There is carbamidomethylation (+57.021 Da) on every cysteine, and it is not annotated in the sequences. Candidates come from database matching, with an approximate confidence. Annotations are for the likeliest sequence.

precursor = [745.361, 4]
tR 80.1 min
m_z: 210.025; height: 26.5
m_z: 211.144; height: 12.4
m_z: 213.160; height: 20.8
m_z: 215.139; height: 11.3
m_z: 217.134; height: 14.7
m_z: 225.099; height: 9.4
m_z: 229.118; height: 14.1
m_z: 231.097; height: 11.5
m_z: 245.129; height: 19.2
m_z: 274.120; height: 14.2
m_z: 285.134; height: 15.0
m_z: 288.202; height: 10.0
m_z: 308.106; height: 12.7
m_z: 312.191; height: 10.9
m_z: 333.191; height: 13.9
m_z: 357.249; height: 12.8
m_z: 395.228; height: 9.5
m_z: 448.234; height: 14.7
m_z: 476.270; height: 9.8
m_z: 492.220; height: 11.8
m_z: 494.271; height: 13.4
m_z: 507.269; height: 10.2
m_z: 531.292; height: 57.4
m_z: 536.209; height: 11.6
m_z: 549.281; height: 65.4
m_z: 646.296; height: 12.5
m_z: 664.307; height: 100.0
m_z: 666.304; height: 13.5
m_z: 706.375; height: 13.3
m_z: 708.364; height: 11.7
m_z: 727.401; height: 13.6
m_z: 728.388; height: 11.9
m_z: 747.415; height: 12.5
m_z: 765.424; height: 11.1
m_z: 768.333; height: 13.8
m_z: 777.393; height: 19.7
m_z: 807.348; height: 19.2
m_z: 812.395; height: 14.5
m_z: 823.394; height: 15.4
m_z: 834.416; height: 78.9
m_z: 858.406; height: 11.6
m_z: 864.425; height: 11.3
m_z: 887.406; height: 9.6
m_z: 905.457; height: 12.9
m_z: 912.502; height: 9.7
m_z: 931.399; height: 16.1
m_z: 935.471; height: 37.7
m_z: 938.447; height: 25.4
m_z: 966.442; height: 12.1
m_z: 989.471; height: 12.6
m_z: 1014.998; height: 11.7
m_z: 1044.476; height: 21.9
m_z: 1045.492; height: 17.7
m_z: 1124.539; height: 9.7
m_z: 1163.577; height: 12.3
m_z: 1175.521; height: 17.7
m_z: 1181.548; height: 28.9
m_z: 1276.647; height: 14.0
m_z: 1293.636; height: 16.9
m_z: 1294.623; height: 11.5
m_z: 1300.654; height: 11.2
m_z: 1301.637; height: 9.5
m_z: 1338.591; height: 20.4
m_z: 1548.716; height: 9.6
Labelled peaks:
mz,ion
288.20,y2
448.23,y3
549.28,y4
664.31,y5
777.39,y6
834.42,y7
935.47,y8
1293.64,y12
492.22,b5
768.33,b7
931.40,b8
1044.48,b9
1175.52,b10
1338.59,b11
1548.72,b13
646.30,y5-H2O
211.14,internal PL
215.14,internal IT
225.10,internal HS
229.12,internal LD
274.12,internal CI
285.13,internal HF
Best match: GEPAHFEYLMYPLHSASITGLDTCIR
Conf.: firm, 99%
Mods: only the fixed ones | Chemical formula: C133H200N34O40S2 | Monoisotopic mass: 2977.4102 Da | Matched intensity: 47% | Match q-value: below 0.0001 | Precursor neutral mass: 2977.415 Da | Order taken from the database: G1-H5, F6-E7, P12-L13, S15-I18, I25-R26

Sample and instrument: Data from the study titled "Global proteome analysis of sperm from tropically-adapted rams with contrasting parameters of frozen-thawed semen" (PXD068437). The sample is from Ovis aries. Conditions of this sample: strain: hair sheep. The proteins underwent trypsin digestion. Note that the instrument was Q Exactive Plus.